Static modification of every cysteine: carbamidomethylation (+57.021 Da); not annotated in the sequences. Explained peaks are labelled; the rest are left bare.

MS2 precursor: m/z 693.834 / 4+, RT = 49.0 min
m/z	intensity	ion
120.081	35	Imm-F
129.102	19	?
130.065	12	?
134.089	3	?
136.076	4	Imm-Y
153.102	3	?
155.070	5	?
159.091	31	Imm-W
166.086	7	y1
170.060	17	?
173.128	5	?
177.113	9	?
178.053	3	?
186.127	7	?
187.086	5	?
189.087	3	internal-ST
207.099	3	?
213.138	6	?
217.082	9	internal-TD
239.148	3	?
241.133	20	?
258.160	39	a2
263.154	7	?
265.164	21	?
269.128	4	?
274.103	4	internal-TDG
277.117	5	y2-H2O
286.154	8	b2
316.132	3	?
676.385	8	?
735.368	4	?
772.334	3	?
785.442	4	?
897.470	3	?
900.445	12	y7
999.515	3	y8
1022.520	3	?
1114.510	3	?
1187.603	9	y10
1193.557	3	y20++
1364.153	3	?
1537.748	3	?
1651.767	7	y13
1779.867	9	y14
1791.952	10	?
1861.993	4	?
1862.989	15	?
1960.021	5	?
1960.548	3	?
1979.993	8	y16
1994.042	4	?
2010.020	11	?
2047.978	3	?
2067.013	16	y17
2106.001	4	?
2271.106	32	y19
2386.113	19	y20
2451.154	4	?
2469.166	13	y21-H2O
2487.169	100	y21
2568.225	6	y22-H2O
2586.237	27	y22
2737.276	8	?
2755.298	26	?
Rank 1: WVTDGFSSLKDYWSTVKDKFSEF - confident, 99%
Share of listed intensity explained: 59%; Source protein: Apolipoprotein C-III (APOC3, P02656); Location: 62-84; Neutral mass: 2771.307 Da; Residues whose order the peaks leave open: G5-F6, S8-L9, D11-W13, S14-T15, K17-E22

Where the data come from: Sample source (organism): Homo sapiens. Sample details: material: serum. Digestion protocol: none (no protease). The instrument in this experiment was Q Exactive.